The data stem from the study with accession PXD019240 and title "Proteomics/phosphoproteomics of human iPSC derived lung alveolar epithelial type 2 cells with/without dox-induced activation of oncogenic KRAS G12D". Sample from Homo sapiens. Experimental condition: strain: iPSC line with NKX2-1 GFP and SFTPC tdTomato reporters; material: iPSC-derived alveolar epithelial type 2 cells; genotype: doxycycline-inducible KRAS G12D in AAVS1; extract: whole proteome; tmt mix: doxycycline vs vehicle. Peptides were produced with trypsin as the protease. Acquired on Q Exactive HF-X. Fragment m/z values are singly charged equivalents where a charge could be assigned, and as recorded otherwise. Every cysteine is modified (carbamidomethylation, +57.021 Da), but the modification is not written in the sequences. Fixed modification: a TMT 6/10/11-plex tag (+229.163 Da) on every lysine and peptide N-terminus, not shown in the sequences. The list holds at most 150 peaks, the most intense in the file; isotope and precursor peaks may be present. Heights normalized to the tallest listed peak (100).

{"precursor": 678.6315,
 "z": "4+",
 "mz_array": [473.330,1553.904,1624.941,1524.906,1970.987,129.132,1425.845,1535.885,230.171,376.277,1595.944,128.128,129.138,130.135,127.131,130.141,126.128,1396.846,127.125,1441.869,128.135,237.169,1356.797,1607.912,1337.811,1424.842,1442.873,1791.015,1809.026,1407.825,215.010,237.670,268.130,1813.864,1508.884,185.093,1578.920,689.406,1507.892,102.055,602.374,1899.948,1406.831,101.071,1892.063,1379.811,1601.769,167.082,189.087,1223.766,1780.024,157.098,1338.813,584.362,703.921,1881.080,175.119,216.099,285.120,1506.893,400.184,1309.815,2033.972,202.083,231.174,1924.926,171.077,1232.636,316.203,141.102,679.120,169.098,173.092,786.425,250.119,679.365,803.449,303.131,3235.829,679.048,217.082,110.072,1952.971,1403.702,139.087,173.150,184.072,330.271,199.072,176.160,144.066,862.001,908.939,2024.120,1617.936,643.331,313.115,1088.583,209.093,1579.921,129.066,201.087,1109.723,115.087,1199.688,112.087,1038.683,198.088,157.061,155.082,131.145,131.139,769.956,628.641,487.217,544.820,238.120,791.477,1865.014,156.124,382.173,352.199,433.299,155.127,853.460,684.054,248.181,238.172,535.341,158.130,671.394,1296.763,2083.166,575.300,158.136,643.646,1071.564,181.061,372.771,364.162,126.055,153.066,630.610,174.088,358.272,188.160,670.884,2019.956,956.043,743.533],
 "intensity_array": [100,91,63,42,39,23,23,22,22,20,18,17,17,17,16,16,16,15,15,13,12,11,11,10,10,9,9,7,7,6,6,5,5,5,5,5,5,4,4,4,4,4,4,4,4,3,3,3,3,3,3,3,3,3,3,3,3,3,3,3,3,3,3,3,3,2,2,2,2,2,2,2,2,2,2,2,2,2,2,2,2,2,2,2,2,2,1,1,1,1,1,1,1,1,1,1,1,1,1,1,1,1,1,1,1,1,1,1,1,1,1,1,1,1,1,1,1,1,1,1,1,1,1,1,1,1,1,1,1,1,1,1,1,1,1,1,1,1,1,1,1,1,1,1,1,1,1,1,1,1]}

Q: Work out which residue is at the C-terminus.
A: Lysine (K)

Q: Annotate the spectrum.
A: y1 +K (376.28), y2 +P (473.33), y2^2 (237.17), y3 +E (602.37), y4 +S (689.41), y5 +N (803.45), y8 +PST (1088.58), b2 +RK (743.53), b5 +PPT (1038.68), b6 +A (1109.72), b7 +N (1223.77), b8 +N (1337.81), b9 +S (1424.84), y3-18 (584.36), y4-18 (671.39), y5-17 (786.43), y8-17 (1071.56), b9-18 (1406.83), b9-17 (1407.83), b9-18^2 (703.92), b10-17 (1535.89), a8 (1309.82), a9 (1396.85), internal STN-18 (285.12), internal STN (303.13), internal PSTN (400.18), internal PSTNS (487.22), imm. Q (101.07), imm. E (102.06), imm. R-17 (112.09), cleaved tag (230.17), reporter (126.13), reporter (127.13), reporter (127.13), reporter (128.13), reporter (128.14), reporter (129.13), reporter (129.14), reporter (130.14), reporter (130.14), reporter (131.14), reporter (131.15), cleaved tag M+1 (231.17), y2^2 M+1 (237.67), y2^2 M+2 (238.17), b8 M+1 (1338.81)

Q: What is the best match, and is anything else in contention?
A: RKPPTANNSQAPSTNSEPK [99%]

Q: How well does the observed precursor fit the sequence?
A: With a calculated m/z of 678.6315, the error comes to -0.1 ppm.

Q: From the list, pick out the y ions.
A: y1, y2, y3, y4, y5 and y8.

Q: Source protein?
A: Serine/threonine-protein kinase tousled-like 1 (TLK1, Q9UKI8), residues 349 to 367.

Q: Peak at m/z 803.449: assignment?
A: For m/z 803.449, the assignment is y5: the last 5 residues (NSEPK), charge 1+.